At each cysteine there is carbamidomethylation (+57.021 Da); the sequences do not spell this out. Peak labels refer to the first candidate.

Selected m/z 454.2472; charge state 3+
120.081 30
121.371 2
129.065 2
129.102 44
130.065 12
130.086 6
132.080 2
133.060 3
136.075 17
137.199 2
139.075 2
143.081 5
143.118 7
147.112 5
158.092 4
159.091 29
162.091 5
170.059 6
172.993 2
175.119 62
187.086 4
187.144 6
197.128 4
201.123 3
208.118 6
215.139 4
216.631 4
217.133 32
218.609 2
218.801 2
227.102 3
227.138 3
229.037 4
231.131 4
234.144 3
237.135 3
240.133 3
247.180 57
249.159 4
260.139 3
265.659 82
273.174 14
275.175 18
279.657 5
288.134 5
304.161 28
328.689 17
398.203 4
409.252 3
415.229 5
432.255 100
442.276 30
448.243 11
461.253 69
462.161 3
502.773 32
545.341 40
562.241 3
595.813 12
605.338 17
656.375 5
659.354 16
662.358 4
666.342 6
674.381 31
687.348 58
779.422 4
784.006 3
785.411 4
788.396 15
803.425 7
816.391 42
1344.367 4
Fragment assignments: y1 175.119; y2 304.161; y3 432.255; y3++ 216.631; y4 545.341; y4++ 273.174; b7 816.391; y1-NH3 158.092; y3-NH3 415.229; y3-NH3++ 208.118; b2-NH3 227.102; a7 788.396; parent-H2O+++ 448.243
Best candidate: KDLPQM[Oxidation]SLKER 0.99
Mods: oxidation on M6
Molecular formula: C57H101N17O19S
Monoisotopic mass: 1359.7180 Da
Precursor error: +1.3 ppm
Intensity explained: 30%
Backbone bonds with an ion: 4 of 10
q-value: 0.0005
Protein match: Myosin tail region-interacting protein MTI1 (BBC1, P47068)
Residues: 253-263
Observed mass: 1359.720 Da

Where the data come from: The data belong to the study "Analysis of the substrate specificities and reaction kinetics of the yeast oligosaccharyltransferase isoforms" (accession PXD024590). Sample source (organism): Saccharomyces cerevisiae. Immunopurified OST complexes (Ost4-1D4 tag) digested by FASP with trypsin; for site occupancy, peptides deglycosylated with EndoH; C18 ZipTip desalting; nanoLC C18 on Q Exactive, HCD data-dependent MS/MS (400–2000 m/z for occupancy, 800–2000 m/z for glycoprofiling). Recorded for this sample: strain: BY4742 derivative; material: purified oligosaccharyltransferase complex; genotype: OST3 complex only (ost6 deletion, OST3 overexpression, OST4-1D4 tag); extract: tryptic peptides, EndoH deglycosylated. Proteolysis: trypsin. Run on Q Exactive, fragmented with HCD.